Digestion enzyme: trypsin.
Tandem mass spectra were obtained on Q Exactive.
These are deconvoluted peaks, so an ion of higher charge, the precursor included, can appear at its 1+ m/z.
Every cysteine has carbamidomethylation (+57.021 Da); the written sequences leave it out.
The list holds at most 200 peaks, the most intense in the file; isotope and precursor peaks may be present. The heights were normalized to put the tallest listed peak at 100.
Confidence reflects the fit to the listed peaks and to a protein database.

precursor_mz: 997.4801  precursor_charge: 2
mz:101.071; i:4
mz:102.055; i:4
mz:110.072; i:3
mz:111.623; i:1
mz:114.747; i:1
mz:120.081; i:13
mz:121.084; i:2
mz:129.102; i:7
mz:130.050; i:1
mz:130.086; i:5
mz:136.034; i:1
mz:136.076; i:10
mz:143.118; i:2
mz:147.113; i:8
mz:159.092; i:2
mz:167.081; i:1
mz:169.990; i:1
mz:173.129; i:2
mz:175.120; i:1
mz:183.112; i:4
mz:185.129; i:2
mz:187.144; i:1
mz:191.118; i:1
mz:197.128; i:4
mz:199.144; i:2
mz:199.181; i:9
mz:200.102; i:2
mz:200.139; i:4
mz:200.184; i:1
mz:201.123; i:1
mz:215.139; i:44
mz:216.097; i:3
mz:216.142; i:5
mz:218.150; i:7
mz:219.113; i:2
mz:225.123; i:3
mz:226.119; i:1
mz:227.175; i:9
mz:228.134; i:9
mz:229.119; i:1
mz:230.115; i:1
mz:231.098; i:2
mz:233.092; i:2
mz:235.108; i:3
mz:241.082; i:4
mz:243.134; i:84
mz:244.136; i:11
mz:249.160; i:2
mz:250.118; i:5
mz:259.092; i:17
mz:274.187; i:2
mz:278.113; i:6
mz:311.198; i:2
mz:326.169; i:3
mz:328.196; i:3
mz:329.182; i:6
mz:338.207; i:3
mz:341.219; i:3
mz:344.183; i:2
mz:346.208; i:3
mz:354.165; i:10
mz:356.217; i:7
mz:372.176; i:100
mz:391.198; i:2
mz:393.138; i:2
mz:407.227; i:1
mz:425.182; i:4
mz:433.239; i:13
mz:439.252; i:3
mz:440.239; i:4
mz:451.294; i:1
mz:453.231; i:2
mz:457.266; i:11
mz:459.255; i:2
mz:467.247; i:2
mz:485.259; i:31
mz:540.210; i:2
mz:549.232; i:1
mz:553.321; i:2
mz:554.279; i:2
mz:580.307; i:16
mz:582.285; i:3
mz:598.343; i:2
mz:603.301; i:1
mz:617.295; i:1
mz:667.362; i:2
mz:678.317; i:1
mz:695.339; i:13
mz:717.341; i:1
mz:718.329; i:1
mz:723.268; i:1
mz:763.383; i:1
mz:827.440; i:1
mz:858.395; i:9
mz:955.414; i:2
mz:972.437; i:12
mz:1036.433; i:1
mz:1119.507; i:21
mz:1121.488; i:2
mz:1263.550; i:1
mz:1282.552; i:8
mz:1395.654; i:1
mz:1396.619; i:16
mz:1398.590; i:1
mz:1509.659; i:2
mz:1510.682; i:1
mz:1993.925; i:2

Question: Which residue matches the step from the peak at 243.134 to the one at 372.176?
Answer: Between the peaks lies a gap of 129.042, matching glutamate (E), for which the residue mass is 129.043.

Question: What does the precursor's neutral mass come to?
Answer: 1992.946 Da, i.e. (m/z − 1.00728) × 2.

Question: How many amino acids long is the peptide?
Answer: Its length is 16 residues.

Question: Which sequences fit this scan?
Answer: IEELINYFNYDFSQAK, firm, 99%

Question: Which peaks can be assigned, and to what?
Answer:
101.071 → immonium Q
102.055 → immonium E
120.081 → immonium F
121.084 → immonium F+i
129.102 → y1-H2O
130.086 → y1-NH3
136.076 → immonium Y
147.113 → y1
199.181 → internal LI-CO
200.102 → internal QA
200.139 → y2-H2O
200.184 → internal LI-CO+i
201.123 → y2-NH3
215.139 → a2
216.097 → internal SQ
216.142 → a2+i
218.150 → y2
225.123 → b2-H2O
227.175 → internal LI
228.134 → internal IN
231.098 → internal EE-CO
235.108 → internal FS
241.082 → internal EE-H2O
243.134 → b2
244.136 → b2+i
250.118 → internal NY-CO
259.092 → internal EE
278.113 → internal NY
328.196 → y3-H2O
329.182 → y3-NH3
338.207 → internal ELI-H2O
341.219 → internal LIN
344.183 → a3
346.208 → y3
354.165 → b3-H2O
356.217 → internal ELI
372.176 → b3
391.198 → internal INY
393.138 → internal NYD
425.182 → internal NYF
433.239 → y4
457.266 → a4
467.247 → b4-H2O
485.259 → b4
540.210 → internal FNYD
580.307 → y5
598.343 → b5
695.339 → y6
858.395 → y7
955.414 → y8-NH3
972.437 → y8
1119.507 → y9
1396.619 → y11